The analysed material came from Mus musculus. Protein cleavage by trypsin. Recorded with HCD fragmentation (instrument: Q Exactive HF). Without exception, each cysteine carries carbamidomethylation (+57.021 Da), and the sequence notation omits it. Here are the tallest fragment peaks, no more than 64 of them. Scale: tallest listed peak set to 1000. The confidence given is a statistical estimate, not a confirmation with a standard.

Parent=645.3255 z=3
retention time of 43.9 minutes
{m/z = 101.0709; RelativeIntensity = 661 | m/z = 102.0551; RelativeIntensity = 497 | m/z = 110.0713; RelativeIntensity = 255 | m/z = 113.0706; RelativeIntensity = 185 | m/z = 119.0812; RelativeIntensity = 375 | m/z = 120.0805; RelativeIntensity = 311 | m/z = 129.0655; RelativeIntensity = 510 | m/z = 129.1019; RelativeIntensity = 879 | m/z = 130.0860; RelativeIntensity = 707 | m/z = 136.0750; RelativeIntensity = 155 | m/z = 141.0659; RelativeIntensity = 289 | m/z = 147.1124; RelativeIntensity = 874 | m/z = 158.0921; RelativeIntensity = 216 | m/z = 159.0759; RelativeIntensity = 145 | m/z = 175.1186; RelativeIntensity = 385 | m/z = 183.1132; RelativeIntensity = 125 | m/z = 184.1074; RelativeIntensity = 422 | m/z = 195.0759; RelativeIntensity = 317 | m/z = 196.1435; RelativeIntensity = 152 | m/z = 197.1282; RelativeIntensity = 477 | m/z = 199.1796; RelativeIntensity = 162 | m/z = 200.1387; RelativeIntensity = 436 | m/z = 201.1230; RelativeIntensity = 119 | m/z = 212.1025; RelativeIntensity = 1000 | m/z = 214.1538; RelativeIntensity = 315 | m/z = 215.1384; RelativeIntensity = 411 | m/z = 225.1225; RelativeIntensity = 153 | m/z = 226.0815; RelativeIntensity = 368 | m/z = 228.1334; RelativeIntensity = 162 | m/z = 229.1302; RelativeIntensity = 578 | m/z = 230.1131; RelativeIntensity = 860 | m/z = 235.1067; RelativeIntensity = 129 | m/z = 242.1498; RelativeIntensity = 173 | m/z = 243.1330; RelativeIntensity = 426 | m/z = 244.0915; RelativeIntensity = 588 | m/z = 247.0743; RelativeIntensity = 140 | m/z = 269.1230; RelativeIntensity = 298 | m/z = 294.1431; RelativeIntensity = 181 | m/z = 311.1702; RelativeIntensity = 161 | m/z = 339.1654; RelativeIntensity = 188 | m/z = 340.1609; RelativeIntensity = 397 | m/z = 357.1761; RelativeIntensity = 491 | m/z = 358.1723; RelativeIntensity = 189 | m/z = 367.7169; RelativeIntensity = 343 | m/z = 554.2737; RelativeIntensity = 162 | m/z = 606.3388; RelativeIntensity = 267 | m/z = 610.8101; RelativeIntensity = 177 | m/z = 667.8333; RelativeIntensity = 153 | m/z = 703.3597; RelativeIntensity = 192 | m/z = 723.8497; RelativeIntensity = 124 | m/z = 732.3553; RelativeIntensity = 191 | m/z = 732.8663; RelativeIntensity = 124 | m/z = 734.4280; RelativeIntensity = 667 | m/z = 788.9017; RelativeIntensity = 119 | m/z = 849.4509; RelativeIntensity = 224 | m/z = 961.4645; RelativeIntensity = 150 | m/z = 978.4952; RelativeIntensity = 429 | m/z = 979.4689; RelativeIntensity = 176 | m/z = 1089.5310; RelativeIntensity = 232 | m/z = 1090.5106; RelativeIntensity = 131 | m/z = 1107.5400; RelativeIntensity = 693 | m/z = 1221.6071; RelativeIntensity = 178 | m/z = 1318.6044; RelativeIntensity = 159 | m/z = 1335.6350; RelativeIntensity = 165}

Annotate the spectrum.
| m/z | ion |
|---|---|
| 147.1124 | y1 +K |
| 734.4280 | y6 |
| 367.7169 | y6(2+) |
| 849.4509 | y7 +D |
| 978.4952 | y8 +E |
| 1107.5400 | y9 +E |
| 554.2737 | y9(2+) |
| 610.8101 | y10(2+) +I |
| 667.8333 | y11(2+) +N |
| 732.3553 | y12(2+) +E |
| 788.9017 | y13(2+) +I |
| 129.0655 | b2 +AG |
| 230.1131 | b3 +T |
| 358.1723 | b4 +Q |
| 129.1019 | y1-H2O |
| 130.0860 | y1-NH3 |
| 961.4645 | y8-NH3 |
| 1089.5310 | y9-H2O |
| 1090.5106 | y9-NH3 |
| 723.8497 | y12-NH3(2+) |
| 212.1025 | b3-H2O |
| 340.1609 | b4-H2O |
| 101.0709 | a2 |
| 141.0659 | internal GT-H2O |
| 159.0759 | internal GT |
| 200.1387 | internal NI-CO |
| 214.1538 | internal QI-CO |
| 215.1384 | internal IE-CO |
| 225.1225 | internal IE-H2O |
| 226.0815 | internal EN-H2O |
| 228.1334 | internal NI |
| 242.1498 | internal QI |
| 243.1330 | internal IE |
| 244.0915 | internal EN |
| 339.1654 | internal IEN-H2O |
| 357.1761 | internal IEN |
| 102.0551 | Imm-E |
| 120.0805 | Imm-F |

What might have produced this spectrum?
AGTQIENIEEDFRNGLK
Probability: 0.99

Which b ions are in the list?
b2, b3 and b4.